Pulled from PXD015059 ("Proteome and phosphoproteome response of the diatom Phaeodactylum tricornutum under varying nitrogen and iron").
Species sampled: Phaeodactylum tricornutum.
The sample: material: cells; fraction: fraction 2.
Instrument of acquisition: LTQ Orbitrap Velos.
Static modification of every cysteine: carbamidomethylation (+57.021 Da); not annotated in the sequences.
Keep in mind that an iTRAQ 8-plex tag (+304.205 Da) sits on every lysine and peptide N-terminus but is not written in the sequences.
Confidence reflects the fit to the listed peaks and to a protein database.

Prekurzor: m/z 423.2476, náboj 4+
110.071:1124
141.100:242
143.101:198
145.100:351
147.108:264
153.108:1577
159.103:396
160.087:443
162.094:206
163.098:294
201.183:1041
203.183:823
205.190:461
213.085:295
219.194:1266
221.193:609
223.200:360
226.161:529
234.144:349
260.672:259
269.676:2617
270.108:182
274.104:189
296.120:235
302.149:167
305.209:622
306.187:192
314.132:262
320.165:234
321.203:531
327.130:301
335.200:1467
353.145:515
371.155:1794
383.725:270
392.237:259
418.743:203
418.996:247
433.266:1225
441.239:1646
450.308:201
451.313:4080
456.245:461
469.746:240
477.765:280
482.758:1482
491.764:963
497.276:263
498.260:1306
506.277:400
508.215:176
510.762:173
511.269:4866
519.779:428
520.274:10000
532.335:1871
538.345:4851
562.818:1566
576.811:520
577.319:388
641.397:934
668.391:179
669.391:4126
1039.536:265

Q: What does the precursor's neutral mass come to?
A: 1688.961 Da, from (m/z − 1.00728) × 4.

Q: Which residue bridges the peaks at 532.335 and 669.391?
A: The match is histidine (H): gap 137.056, residue mass 137.059.

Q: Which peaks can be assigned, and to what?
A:
451.313: y1
226.161: y1^2+
538.345: y2
269.676: y2^2+
433.266: b1
532.335: b2
669.391: b3
335.200: b3^2+
383.725: b4^2+
441.239: b5^2+
491.764: b6^2+
1039.536: b7
520.274: b7^2+
576.811: b8^2+
260.672: y2-H2O^2+
482.758: b6-H2O^2+
511.269: b7-H2O^2+
641.397: a3
418.743: parent-H2O^4+
213.085: PD internal
274.104: DTG internal
296.120: PDT-H2O internal
314.132: PDT internal
371.155: PDTG internal
110.071: Imm-H
305.209: intact tag
418.996: parent-H2O^4+ 13C
577.319: b8^2+ 13C

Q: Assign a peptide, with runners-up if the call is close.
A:
#1 QVHPDTGISK, 0.99

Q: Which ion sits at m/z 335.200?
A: The ion b3^2+ gives the peak at m/z 335.200; it corresponds to the first 3 residues (QVH), charge 2+.

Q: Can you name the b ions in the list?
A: b1, b2, b3, b4, b5, b6, b7 and b8.

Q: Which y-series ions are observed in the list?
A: y1 and y2.

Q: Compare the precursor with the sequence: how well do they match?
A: Expected m/z 423.2490; deviation -3.4 ppm.